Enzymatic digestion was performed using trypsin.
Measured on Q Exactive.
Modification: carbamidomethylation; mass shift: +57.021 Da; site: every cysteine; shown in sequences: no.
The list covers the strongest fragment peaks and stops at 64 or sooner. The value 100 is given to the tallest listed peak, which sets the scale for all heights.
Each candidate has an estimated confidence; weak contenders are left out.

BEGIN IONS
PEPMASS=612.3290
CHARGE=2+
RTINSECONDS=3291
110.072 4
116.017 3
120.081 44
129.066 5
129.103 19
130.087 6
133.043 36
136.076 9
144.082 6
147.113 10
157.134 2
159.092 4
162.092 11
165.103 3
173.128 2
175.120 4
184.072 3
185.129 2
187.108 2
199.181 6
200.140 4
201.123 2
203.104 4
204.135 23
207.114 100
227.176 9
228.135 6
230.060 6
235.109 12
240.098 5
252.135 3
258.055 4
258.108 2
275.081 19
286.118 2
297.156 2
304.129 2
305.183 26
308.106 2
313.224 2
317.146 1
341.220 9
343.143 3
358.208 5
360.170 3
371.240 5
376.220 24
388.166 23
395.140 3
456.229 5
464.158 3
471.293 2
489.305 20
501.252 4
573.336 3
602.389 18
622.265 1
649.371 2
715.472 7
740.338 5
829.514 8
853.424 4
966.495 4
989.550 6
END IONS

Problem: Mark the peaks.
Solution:
| m/z | ion |
|---|---|
| 147.113 | y1 +K |
| 204.135 | y2 +G |
| 305.183 | y3 +T |
| 376.220 | y4 +A |
| 489.305 | y5 +L |
| 602.389 | y6 +L |
| 715.472 | y7 +L |
| 829.514 | y8 +N |
| 989.550 | y9 +C |
| 235.109 | b2 +SF |
| 395.140 | b3 +C |
| 622.265 | b5 +NL |
| 129.103 | y1-H2O |
| 130.087 | y1-NH3 |
| 187.108 | y2-NH3 |
| 358.208 | y4-H2O |
| 471.293 | y5-H2O |
| 207.114 | a2 |
| 157.134 | internal-LA-CO |
| 185.129 | internal-LA |
| 199.181 | internal-LL-CO |
| 200.140 | internal-NL-CO |
| 227.176 | internal-LL |
| 228.135 | internal-NL |
| 275.081 | internal-CN |
| 308.106 | internal-FC |
| 341.220 | internal-NLL |
| 388.166 | internal-CNL |
| 501.252 | internal-CNLL |
| 120.081 | imm F |
| 133.043 | imm C(cam) |

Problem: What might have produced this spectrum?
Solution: SFCNLLLATGK 99%